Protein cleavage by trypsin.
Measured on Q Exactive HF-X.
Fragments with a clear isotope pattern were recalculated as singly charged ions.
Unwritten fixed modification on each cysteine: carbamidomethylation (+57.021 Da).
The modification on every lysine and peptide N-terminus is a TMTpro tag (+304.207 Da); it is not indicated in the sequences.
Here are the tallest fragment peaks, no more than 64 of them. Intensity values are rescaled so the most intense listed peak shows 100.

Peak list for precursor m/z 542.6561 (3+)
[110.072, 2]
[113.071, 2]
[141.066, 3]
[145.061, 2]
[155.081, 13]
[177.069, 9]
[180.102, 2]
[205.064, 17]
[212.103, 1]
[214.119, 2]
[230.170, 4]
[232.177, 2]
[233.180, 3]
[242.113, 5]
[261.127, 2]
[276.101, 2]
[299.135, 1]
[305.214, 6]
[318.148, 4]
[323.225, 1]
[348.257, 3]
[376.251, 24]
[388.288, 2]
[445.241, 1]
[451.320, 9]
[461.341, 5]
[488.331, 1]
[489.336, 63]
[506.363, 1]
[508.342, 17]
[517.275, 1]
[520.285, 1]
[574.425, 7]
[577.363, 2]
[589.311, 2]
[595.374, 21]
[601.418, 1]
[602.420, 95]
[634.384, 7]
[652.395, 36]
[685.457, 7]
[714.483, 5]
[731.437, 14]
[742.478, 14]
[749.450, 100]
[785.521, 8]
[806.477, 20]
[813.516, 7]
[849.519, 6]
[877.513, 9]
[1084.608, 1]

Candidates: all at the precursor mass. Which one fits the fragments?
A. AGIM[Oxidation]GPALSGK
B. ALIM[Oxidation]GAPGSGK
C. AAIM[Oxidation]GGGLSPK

Answer: B
Totals of matched b and y ions: 4 for A, 10 for B and 2 for C.

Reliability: secure
Ion assignments:
mz,ion
145.061,int GS
155.081,int PG
177.069,int M[Oxidation]G-CO
205.064,int M[Oxidation]G
242.113,int PGS
261.127,int IM[Oxidation]
276.101,int M[Oxidation]GA
299.135,int PGSG
305.214,whole tag
318.148,int IM[Oxidation]G
348.257,a1
376.251,b1
451.320,y1
461.341,a2
489.336,b2
508.342,y2
574.425,a3
577.363,y3-H2O
595.374,y3
602.420,b3
634.384,y4-H2O
652.395,y4
685.457,b4-CH4SO
742.478,b5-CH4SO
749.450,b4
806.477,b5
813.516,b6-CH4SO
849.519,a6
877.513,b6